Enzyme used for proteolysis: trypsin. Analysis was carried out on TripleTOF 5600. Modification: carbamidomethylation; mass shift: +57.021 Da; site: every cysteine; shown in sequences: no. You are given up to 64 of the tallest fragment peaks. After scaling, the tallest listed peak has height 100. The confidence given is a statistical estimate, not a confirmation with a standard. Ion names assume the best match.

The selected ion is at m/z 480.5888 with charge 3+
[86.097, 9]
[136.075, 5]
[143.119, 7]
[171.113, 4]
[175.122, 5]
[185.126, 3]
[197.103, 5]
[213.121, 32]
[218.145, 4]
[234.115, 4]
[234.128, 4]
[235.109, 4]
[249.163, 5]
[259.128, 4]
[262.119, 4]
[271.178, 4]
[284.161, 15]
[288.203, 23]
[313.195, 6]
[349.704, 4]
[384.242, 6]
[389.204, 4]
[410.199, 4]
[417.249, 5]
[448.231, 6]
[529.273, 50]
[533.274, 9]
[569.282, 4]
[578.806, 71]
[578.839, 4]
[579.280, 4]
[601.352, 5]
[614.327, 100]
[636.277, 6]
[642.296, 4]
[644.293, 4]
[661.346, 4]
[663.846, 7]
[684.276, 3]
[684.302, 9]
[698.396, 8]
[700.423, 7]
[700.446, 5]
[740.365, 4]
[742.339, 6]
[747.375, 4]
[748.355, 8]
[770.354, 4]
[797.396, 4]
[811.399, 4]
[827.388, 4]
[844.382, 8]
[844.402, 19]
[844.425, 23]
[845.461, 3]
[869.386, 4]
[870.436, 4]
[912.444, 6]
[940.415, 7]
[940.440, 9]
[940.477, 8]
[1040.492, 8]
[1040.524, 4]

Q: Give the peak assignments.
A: 175.122 is y(1), 288.203 is y(2), 417.249 is y(3), 747.375 is y(6), 844.425 is y(7), 529.273 is y(9)++, 578.806 is y(10)++, 614.327 is y(11)++, 213.121 is b(2), 284.161 is b(3), 271.178 is y(2)-NH3, 827.388 is y(7)-NH3, 1040.524 is y(9)-NH3, 185.126 is a(2), 143.119 is int(VA-CO), 171.113 is int(VA), 86.097 is L/I immonium

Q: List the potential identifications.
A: [Acetyl]-AVAVGRPSNEELR (0.99)

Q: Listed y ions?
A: y1, y2, y3, y6, y7, y9, y10 and y11.